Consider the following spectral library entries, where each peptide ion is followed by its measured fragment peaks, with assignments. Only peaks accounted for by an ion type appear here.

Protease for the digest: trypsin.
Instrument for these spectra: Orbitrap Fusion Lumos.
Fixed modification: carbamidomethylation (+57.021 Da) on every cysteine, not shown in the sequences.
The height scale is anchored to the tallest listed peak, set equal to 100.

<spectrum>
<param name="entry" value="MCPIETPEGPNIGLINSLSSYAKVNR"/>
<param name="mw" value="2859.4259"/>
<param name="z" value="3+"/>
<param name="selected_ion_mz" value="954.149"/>
<mz>175.119 183.149 211.144 264.084 289.162 292.079 340.187 388.230 441.235 502.216 516.326 587.363 608.304 732.306 750.426 837.458 857.126 923.514 924.490 952.024 1037.574 1056.564 1065.071 1115.595 1124.606 1171.111 1171.611 1180.116 1180.618 1238.649 1276.680 1285.184 1351.733 1521.838</mz>
<relInt>6 30 14 10 8 36 24 6 23 5 6 8 11 6 5 8 12 10 19 21 7 11 100 32 11 6 11 16 29 25 8 35 13 28</relInt>
<ion>"y1" "internal-PI-CO" "internal-PI" "a2" "y2" "b2" "internal-PIE" "y3" "internal-PIET" "b4" "y4" "y5" "internal-PEGPNI" "b6" "y6" "y7" "y24^3" "y17^2" "y8" "y18^2" "y9" "y20-NH3^2" "y20^2" "y21^2" "y10" "y22-H2O^2" "y22-NH3^2" "y22^2" "y22^2 13C" "y11" "y24-NH3^2" "y24^2" "y12" "y14"</ion>
</spectrum>
Certainty: 99%

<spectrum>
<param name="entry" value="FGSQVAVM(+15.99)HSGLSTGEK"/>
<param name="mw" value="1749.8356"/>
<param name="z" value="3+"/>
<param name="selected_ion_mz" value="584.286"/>
<mz>177.103 205.098 292.130 519.259 521.257 531.750 581.284 590.296 616.802 617.304 634.338 666.337 691.364 770.394 773.882 778.396 802.393 915.455 1062.493</mz>
<relInt>36 47 22 100 27 39 27 25 69 73 28 80 22 28 35 59 56 62 26</relInt>
<ion>"a2" "b2" "b3" "b5" "y5" "y10^2" "y11^2" "b6" "y12^2" "y12^2 13C" "y6" "y13^2" "y7" "y16-CH4SO^2" "y15^2" "y8" "y16^2" "y9" "y10"</ion>
</spectrum>
Certainty: 99%

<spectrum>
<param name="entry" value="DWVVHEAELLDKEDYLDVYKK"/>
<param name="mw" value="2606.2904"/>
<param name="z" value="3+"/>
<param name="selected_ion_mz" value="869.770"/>
<mz>274.119 275.208 284.103 292.166 302.114 401.183 438.272 537.341 637.312 650.845 766.354 831.430 840.401 864.101 921.481 928.516 966.434 986.004 1035.990 1043.544 1054.533 1079.518 1085.523 1104.068 1153.602 1172.586 1192.602 1307.629 1415.708</mz>
<relInt>43 23 21 20 100 65 17 28 15 26 17 16 19 32 19 36 40 40 33 41 88 41 15 72 36 43 19 26 20</relInt>
<ion>"a2" "y2" "b2-H2O" "internal-YK" "b2" "b3" "y3" "y4" "b5" "y10^2" "b6" "y20^3" "b14^2" "precursor-NH3^3" "y15^2" "y7" "b8" "y16^2" "b17^2" "y8" "y17^2" "b9" "b18^2" "y18^2" "y19^2" "y9" "b10" "b11" "y11"</ion>
</spectrum>
Certainty: 99%